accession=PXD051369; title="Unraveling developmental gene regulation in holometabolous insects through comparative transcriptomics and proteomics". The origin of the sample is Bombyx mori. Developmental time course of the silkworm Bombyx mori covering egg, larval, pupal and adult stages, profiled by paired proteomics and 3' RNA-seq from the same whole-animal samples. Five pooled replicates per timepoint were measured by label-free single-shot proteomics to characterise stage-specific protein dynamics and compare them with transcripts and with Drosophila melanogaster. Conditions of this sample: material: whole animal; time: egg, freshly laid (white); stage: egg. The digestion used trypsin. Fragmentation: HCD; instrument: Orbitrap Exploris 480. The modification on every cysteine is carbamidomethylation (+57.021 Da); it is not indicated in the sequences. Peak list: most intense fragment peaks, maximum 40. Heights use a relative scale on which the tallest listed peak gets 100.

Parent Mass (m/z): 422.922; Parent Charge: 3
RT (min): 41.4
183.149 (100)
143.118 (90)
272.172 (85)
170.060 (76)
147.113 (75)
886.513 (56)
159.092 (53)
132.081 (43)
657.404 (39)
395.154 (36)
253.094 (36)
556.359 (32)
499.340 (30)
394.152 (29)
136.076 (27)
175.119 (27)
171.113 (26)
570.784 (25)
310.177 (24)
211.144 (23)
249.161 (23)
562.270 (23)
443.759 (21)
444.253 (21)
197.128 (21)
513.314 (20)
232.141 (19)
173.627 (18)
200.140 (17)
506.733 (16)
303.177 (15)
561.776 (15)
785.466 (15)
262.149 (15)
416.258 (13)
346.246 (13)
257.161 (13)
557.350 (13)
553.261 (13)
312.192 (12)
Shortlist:
#1 AVPITQTGPVRK - high, 99%
Modifications: none
Share of listed intensity explained: 31%
Backbone bonds with an ion: 7 of 11
From protein: Heat shock protein hsp20.1 (Hsp20.1, Q5R1P6)
Location: 151-162
Species: Bombyx mori
Ion assignments: y1 (147.113), y4 (499.340), y5 (556.359), y6 (657.404), y7 (785.466), y8 (886.513), y8²⁺ (443.759), b2 (171.113), a2 (143.118), PIT internal (312.192)